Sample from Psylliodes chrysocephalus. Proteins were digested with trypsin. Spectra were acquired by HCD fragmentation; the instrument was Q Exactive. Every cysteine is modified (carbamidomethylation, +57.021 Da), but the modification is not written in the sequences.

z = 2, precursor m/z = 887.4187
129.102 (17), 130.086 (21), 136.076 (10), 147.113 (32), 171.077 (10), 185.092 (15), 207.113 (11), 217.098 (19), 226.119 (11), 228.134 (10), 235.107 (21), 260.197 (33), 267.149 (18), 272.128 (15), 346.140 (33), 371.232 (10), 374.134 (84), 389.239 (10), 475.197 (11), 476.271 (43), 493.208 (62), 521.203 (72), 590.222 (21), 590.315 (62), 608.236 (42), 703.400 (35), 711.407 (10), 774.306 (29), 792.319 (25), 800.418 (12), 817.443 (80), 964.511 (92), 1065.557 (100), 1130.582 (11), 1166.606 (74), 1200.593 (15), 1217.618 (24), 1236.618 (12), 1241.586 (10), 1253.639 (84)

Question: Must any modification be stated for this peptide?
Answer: Yes, modified as follows: cyclisation to pyroglutamate on the N-terminus.

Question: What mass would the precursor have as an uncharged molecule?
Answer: A neutral mass of 1772.823 Da follows from (m/z − 1.00728) × 2.

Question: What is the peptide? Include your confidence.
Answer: [Gln->pyro-Glu]-QDFFSTTFNLNSEIK - 0.99

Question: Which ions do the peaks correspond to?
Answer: 147.11 is y1; 260.20 is y2; 389.24 is y3; 476.27 is y4; 590.32 is y5; 703.40 is y6; 817.44 is y7; 964.51 is y8; 1065.56 is y9; 1166.61 is y10; 1253.64 is y11; 374.13 is b3; 521.20 is b4; 608.24 is b5; 129.10 is y1-H2O; 130.09 is y1-NH3; 371.23 is y3-H2O; 800.42 is y7-NH3; 1236.62 is y11-NH3; 590.22 is b5-H2O; 792.32 is b7-H2O; 346.14 is a3; 493.21 is a4; 207.11 is int(FS-CO); 217.10 is int(FS-H2O); 228.13 is int(NL); 235.11 is int(FS)

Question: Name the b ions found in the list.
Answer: b3, b4 and b5.